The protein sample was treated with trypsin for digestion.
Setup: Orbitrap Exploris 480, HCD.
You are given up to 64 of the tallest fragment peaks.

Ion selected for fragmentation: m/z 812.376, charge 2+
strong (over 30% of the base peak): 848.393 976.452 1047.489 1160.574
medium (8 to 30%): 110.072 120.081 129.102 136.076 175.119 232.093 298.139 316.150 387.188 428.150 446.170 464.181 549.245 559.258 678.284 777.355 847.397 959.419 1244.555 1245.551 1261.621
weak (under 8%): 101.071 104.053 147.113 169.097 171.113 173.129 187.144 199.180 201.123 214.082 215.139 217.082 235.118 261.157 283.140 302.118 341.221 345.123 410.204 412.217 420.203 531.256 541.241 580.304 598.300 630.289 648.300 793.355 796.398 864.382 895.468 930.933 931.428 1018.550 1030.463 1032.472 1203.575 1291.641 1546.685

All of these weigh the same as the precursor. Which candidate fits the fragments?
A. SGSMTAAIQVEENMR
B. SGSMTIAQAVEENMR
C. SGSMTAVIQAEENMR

Result: B, SGSMTIAQAVEENMR. b and y ions matched to peaks: 10 for A, 14 for B and 8 for C.

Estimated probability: 99%
Annotation: 1047.489 (y9), 976.452 (y8), 848.393 (y7), 1160.574 (y10), 777.355 (y6), 1261.621 (y11), 678.284 (y5), 446.170 (b5-H2O), 232.093 (b3), 559.258 (b6-H2O), 549.245 (y4), 175.119 (y1), 464.181 (b5), 847.397 (b9), 959.419 (y8-NH3), 630.289 (b7-H2O), 104.053 (imm. M), 1030.463 (y9-NH3), 101.071 (imm. Q), 420.203 (y3), 215.139 (TI internal), 345.123 (b4-H2O), 648.300 (b7), 187.144 (TI-CO internal), 214.082 (b3-H2O), 171.113 (AV internal)